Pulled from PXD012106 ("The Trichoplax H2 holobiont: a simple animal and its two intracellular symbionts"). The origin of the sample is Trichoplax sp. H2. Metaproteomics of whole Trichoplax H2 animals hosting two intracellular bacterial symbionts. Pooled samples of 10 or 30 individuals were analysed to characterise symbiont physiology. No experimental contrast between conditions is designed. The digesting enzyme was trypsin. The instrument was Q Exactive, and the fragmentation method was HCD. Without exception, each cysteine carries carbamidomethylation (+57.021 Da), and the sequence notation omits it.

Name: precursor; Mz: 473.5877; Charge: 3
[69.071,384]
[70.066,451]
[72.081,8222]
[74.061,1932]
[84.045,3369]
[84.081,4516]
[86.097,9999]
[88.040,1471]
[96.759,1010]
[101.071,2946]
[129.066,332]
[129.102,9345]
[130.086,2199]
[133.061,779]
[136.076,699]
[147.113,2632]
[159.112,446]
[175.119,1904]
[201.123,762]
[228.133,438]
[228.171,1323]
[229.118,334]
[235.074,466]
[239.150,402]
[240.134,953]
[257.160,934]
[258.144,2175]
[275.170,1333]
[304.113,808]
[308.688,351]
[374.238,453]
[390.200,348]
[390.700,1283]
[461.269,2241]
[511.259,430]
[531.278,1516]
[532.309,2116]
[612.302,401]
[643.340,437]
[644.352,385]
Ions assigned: Imm-L/I 86.097, y(1)-H2O 129.102, Imm-V 72.081, Imm-K-NH3 84.081, Imm-Q-NH3 84.045, Imm-Q 101.071, y(1) 147.113, y(4) 461.269, y(1)-NH3 130.086, y(2)-NH3 258.144, y(5) 532.309, y(1)^2 74.061, b(5) 531.278, Imm-D 88.040, y(2) 275.170, b(2) 228.171, y(2)-H2O 257.160, TSD internal 304.113, DI-CO internal 201.123, y(3) 374.238, VQ internal 228.133, y(6)-NH3 643.340, b(6) 644.352, DI internal 229.118
Peptide matches:
  VKTSDIDQASVQK (0.99)
Mods: none | Molecular formula: C59H103N17O23 | Theoretical neutral mass: 1417.7413 Da | Error: -0.0 ppm | Bonds covered: 8 of 12 | From protein: Dolichyl-diphosphooligosaccharide--protein glycosyltransferase subunit 2 (TRIADDRAFT_64329, B3SAA0) | Observed mass: 1417.741 Da | Order not fixed by the main ion series: V1-K2, T3-D5, D7-Q8